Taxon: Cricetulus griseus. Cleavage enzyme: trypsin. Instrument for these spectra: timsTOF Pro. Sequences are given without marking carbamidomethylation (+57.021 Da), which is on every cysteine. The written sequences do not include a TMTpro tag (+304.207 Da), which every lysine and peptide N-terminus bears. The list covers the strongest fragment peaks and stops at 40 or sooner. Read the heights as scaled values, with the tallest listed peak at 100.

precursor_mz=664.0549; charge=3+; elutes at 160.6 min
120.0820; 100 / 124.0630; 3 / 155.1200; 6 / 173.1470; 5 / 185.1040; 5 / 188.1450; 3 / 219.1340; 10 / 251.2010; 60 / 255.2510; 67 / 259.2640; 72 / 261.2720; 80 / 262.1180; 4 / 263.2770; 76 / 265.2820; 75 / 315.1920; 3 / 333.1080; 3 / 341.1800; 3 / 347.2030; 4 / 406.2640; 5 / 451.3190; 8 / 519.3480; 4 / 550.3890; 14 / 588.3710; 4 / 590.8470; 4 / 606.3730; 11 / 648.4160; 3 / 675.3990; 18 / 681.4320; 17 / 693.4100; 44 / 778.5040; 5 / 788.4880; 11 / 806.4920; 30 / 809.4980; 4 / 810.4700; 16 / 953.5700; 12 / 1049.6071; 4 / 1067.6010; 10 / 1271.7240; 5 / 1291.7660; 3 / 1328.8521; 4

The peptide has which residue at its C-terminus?
Lysine, K.

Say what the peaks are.
451.32 = y(1) | 550.39 = y(2) | 681.43 = y(3) | 810.47 = y(4) | 406.26 = b(1) | 519.35 = b(2) | 606.37 = b(3) | 693.41 = b(4) | 806.49 = b(5) | 953.57 = b(6) | 1067.60 = b(7) | 588.37 = b(3)-H2O | 675.40 = b(4)-H2O | 788.49 = b(5)-H2O | 1049.61 = b(7)-H2O | 778.50 = a(5) | 120.08 = F immonium

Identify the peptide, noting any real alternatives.
TLSSIFNIEMVK (prob. 99%)

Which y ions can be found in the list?
y1, y2, y3 and y4.

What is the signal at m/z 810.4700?
It is y(4) at m/z 810.4700: the last 4 residues (EMVK), charge 1+.